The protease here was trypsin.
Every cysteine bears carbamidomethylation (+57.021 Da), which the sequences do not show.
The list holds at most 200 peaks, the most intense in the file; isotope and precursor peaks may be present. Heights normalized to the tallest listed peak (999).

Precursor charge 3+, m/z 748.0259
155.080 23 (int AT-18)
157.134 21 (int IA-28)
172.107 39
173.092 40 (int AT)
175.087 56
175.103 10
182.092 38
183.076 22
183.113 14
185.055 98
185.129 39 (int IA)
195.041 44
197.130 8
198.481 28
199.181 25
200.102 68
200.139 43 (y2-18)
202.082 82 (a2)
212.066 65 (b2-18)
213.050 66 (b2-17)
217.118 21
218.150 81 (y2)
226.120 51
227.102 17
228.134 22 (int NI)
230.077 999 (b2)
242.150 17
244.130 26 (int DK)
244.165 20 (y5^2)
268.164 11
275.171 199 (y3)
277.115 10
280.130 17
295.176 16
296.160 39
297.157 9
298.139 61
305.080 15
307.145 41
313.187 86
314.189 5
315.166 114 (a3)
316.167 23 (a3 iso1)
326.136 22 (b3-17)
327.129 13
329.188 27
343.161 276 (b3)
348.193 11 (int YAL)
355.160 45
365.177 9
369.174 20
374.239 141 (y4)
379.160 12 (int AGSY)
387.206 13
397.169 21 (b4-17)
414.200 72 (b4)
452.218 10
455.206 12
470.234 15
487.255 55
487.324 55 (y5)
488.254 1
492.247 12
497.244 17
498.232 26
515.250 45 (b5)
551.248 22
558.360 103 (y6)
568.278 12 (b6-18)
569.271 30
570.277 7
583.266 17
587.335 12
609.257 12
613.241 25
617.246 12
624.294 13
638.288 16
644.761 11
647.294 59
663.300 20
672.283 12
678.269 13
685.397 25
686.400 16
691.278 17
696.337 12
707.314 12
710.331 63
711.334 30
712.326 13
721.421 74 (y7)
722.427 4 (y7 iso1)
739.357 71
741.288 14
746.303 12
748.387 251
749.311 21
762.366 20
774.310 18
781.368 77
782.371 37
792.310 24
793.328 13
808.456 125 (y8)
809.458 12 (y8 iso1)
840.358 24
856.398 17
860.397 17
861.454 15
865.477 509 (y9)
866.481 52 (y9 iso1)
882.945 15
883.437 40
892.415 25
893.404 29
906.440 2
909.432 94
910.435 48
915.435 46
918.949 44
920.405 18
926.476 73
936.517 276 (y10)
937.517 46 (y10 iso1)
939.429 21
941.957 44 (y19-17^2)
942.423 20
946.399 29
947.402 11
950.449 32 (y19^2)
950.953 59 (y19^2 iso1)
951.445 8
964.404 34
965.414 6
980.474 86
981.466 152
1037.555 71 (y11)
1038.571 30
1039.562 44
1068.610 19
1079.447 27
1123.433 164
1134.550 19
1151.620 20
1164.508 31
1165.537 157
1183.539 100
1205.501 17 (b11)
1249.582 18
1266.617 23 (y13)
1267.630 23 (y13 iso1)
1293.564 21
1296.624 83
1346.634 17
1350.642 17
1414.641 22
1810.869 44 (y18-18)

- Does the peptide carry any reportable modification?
  Yes. Mods: oxidation on M9.

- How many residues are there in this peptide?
  Residues: 22.

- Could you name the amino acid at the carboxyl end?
  Lysine [K].

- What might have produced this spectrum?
  DNIATADKM[Oxidation]DNTAGSYALVGAK
Estimated confidence: 99%
Other candidates: none in contention